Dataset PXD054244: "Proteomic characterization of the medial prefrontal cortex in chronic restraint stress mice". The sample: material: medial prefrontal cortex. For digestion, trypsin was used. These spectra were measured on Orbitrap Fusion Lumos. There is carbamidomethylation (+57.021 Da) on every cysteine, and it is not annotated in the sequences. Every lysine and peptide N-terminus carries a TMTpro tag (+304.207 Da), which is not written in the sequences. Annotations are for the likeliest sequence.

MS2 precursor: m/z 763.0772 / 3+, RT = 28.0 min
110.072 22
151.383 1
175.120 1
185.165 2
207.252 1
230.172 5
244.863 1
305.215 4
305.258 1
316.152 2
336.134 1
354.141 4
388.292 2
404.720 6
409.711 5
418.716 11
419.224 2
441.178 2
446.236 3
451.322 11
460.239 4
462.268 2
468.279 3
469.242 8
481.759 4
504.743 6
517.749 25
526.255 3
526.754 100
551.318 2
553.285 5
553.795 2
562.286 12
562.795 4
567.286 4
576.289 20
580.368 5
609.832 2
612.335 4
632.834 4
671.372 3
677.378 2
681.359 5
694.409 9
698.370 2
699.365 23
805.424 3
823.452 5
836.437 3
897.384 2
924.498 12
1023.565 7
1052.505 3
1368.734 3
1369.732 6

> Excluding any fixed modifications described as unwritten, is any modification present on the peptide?
No, nothing to report.

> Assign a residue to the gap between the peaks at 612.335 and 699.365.
Between the peaks lies a gap of 87.030, matching serine (S), for which the residue mass is 87.032.

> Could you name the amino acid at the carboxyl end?
Lysine, written K.

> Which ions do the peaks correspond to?
* 451.322 = y1 +K
* 580.368 = y2 +E
* 694.409 = y3 +N
* 823.452 = y4 +E
* 924.498 = y5 +T
* 1023.565 = y6 +V
* 468.279 = b1 +Y
* 612.335 = b3 +GS
* 699.365 = b4 +S
* 836.437 = b5 +H
* 418.716 = b5^2
* 469.242 = b6^2 +T
* 1052.505 = b7 +D
* 526.754 = b7^2
* 576.289 = b8^2 +V
* 632.834 = b9^2 +I
* 677.378 = y3-NH3
* 681.359 = b4-H2O
* 409.711 = b5-H2O^2
* 460.239 = b6-H2O^2
* 517.749 = b7-H2O^2
* 567.286 = b8-H2O^2
* 671.372 = a4
* 316.152 = int TDV
* 336.134 = int HTD-H2O
* 354.141 = int HTD
* 441.178 = int SHTD
* 110.072 = Imm-H
* 305.215 = intact tag

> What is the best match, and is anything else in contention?
  YGSSHTDVIVTENEK (prob. 0.99)

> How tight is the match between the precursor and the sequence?
+4.8 ppm, based on a calculated m/z of 763.0736.

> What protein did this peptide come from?
Delta-1-pyrroline-5-carboxylate synthase (Aldh18a1, Q9Z110), residues 691 to 705.

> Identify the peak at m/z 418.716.
The peak at m/z 418.716 comes from b5^2, that is, the first 5 residues (YGSSH), charge 2+.